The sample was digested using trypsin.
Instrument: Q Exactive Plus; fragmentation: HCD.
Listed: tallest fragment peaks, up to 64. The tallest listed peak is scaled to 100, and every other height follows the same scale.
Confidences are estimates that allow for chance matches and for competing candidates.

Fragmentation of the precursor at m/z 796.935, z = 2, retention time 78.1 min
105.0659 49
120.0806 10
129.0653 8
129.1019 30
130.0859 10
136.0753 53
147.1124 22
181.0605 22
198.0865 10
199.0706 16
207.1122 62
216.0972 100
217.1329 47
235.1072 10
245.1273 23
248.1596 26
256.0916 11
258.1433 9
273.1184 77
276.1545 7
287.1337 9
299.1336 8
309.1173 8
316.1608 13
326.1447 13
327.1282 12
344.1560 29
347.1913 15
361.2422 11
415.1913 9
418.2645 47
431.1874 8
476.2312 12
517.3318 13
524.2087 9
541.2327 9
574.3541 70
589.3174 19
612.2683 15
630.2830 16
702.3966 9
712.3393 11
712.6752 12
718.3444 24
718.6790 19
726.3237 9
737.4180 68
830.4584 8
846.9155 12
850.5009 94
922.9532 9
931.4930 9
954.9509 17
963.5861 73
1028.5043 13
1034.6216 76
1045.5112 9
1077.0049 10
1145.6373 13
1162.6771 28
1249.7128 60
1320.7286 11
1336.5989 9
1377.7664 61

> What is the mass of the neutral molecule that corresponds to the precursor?
Evaluating 2 × (m/z − 1.00728) gives 1591.855 Da.

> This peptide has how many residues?
It has 16 residues.

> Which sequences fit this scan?
#1 SQGASQAILYGVGLTK, 99%

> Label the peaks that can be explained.
mz,ion
216.10,b2
850.50,y8
273.12,b3
1034.62,y10
963.59,y9
574.35,y6
737.42,y7
1377.77,y14
1249.71,y12
136.08,Imm-Y
418.26,y4
129.10,y1-H2O
344.16,b4
1162.68,y11
248.16,y2
147.11,y1
630.28,b7
199.07,b2-NH3
612.27,b7-H2O
316.16,a4
326.14,b4-H2O
517.33,y5
327.13,b4-NH3
256.09,b3-NH3
361.24,y3
198.09,b2-H2O
130.09,y1-NH3
287.13,internal ASQ
541.23,b6-H2O
129.07,internal GA
431.19,b5

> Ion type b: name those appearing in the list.
b2, b3, b4, b5 and b7.

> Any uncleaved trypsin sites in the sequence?
It has none.